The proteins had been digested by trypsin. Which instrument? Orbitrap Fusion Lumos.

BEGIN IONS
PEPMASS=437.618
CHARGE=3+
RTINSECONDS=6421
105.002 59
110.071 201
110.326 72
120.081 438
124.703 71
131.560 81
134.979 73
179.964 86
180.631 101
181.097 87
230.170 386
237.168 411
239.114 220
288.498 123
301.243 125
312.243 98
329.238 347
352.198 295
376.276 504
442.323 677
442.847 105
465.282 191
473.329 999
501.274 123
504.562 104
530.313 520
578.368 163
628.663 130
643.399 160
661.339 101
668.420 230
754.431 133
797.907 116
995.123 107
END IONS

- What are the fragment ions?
  110.071 (imm H), 120.081 (imm F), 230.170 (tag ion), 237.168 (y2(2+)), 239.114 (b2), 352.198 (b3), 376.276 (y1), 465.282 (b4), 473.329 (y2), 578.368 (b5)

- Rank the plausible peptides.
  THILLFLPK(+229.16)
Chance of being right: 0.99